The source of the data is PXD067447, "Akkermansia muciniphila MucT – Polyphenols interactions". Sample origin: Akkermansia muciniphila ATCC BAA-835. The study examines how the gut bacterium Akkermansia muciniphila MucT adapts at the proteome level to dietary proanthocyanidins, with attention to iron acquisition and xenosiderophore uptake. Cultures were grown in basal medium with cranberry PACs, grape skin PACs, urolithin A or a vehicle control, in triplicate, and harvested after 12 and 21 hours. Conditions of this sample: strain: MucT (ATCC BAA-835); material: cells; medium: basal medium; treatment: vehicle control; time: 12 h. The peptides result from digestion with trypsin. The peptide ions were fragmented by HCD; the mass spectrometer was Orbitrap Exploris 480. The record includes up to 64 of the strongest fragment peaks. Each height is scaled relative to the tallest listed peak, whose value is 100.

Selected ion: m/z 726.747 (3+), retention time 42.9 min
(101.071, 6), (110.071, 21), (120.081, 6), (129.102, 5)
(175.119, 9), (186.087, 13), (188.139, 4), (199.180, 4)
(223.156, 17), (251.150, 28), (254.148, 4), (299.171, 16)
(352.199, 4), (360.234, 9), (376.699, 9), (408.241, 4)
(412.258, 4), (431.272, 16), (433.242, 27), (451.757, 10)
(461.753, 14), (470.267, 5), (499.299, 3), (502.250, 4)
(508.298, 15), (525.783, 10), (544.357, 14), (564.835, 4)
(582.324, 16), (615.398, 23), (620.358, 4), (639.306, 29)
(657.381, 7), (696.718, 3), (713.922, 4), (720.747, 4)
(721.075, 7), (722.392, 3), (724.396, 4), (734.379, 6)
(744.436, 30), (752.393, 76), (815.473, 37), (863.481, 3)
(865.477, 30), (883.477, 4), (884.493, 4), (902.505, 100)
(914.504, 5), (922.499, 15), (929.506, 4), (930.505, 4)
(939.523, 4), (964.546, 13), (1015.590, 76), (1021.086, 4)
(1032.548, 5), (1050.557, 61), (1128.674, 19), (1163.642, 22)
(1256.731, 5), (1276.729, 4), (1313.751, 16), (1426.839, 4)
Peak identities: [(175.12, "y1"), (360.23, "y3"), (431.27, "y4"), (544.36, "y5"), (615.40, "y6"), (744.44, "y7"), (815.47, "y8"), (408.24, "y8(2+)"), (902.51, "y9"), (451.76, "y9(2+)"), (1015.59, "y10"), (508.30, "y10(2+)"), (1128.67, "y11"), (564.84, "y11(2+)"), (1256.73, "y12"), (1313.75, "y13"), (657.38, "y13(2+)"), (1426.84, "y14"), (713.92, "y14(2+)"), (964.55, "y19(2+)"), (1021.09, "y20(2+)"), (251.15, "b2"), (352.20, "b3"), (639.31, "b6"), (752.39, "b7"), (376.70, "b7(2+)"), (865.48, "b8"), (433.24, "b8(2+)"), (922.50, "b9"), (461.75, "b9(2+)"), (1050.56, "b10"), (525.78, "b10(2+)"), (1163.64, "b11"), (582.32, "b11(2+)"), (1276.73, "b12"), (884.49, "y9-18"), (620.36, "y12-17(2+)"), (734.38, "b7-18"), (1032.55, "b10-18"), (929.51, "b19-18(2+)"), (223.16, "a2"), (724.40, "a7"), (720.75, "precursor-18(3+)"), (721.08, "precursor-17(3+)"), (186.09, "GQ internal"), (299.17, "IGQ internal"), (412.26, "IIGQ internal"), (101.07, "immonium Q"), (110.07, "immonium H")]
Sequence: HLTTGEIIGQILSAEAIAGKR
Confidence in the match: 0.99
Matched intensity: 93%
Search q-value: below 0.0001
Protein: Probable dual-specificity RNA methyltransferase RlmN (rlmN, B2UNF2)
Location: 138-158
Precursor neutral mass: 2177.219 Da
Order taken from the database: T4-E6, G19-K20